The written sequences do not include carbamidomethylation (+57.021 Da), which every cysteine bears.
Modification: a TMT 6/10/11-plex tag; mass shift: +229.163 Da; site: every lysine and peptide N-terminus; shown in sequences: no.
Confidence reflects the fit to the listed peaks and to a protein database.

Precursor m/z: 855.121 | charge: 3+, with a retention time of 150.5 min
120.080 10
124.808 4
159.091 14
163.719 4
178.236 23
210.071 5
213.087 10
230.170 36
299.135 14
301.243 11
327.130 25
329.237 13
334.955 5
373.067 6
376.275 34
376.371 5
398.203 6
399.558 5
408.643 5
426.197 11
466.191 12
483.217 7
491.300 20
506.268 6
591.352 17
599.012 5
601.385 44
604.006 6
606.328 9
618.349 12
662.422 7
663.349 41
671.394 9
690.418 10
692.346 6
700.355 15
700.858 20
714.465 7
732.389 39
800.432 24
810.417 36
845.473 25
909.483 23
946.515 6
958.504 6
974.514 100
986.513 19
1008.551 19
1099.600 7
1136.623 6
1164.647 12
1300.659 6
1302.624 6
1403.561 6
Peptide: GMSLNLEPDNVGVVVFGN[Deamidated]DK [0.99]
Intensity explained: 57%
From protein: ATP synthase subunit alpha (ATP5F1A, A0ABI7YD11)
Organism: Felis catus
Residues the ladder does not order: G1-L4, P8-V11, G12-V13
Peak labels: imm F 120.080; int(PD) 213.087; tag ion 230.170; int(PDN) 327.130; y1 376.275; int(PDNV) 426.197; int(PDNVG) 483.217; y2 491.300; y3 606.328; b4 618.349; y4 663.349; b5 732.389; y5 810.417; b6 845.473; y6 909.483; a7 946.515; b7 974.514; y7 1008.551; y9 1164.647

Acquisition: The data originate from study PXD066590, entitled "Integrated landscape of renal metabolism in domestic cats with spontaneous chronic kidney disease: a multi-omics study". Sample: Felis catus. Experimental condition: material: kidney cortex. The digest was prepared with trypsin. Acquisition instrument: Orbitrap Fusion Lumos.